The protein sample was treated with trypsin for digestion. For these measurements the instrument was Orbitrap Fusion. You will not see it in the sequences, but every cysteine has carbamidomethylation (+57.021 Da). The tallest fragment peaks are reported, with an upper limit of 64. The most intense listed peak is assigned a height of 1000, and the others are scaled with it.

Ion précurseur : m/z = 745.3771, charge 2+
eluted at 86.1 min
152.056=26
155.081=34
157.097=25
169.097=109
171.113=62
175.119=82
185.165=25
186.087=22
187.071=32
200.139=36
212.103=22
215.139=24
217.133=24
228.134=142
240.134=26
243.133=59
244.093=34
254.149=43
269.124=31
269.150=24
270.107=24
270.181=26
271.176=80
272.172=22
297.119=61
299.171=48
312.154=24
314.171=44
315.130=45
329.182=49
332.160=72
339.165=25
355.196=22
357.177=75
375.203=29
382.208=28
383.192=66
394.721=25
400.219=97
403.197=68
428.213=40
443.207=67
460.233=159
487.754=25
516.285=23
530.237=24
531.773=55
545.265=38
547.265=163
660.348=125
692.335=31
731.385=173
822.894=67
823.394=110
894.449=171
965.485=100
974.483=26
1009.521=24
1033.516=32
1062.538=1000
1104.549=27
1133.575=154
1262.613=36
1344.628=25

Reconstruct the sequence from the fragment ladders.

The precursor appears at m/z 745.3771 with charge 2+; its neutral mass is 1488.740 Da.

y series, read from the C-terminus, starting from water plus a proton (19.018):
y1 175.119: +156.101 = R
y? 460.233: +285.114 = residues not identified by this step
y? 547.265: +87.032 = S
y? 660.348: +113.083 = L/I
y? 731.385: +71.037 = A
y? 894.449: +163.064 = Y
y? 965.485: +71.036 = A
y? 1062.538: +97.053 = P
y? 1133.575: +71.037 = A
y? 1262.613: +129.038 = E
From the final y ion to the full peptide (MH+): 227.13 = perhaps A + R, or L/I + N, or Q + V (order unknown)

b series, read from the N-terminus, beginning at a proton (1.007):
b? 228.134: +227.127 = perhaps A + R, or L/I + N, or Q + V (order unknown)
b? 357.177: +129.043 = E
b? 428.213: +71.036 = A

What the steps support is {227.127}EAPAYALS{285.114}R; they leave the rest open. L = Leu or Ile.

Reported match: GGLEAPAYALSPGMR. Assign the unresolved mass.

- GGL: calculated 227.127, observed 227.127
- PGM: calculated 285.115, observed 285.114
The peptide's calculated mass is 1488.739 Da.

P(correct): 99%
Peak labels:
- y10, 1062.538
- y7, 731.385
- y8, 894.449
- y5, 547.265
- y4, 460.233
- y11, 1133.575
- b3, 228.134
- y6, 660.348
- AP internal, 169.097
- y9, 965.485
- a5, 400.219
- y1, 175.119
- b4, 357.177
- PAY internal, 332.160
- APAY internal, 403.197
- y4-NH3, 443.207
- GL internal, 171.113
- LE internal, 243.133
- y10^2, 531.773
- a4, 329.182
- LEA internal, 314.171
- b5, 428.213
- y12, 1262.613
- a3, 200.139
- PG internal, 155.081
- APA internal, 240.134
- b4-H2O, 339.165
- LE-CO internal, 215.139
- y5-NH3, 530.237
- LSPG internal, 355.196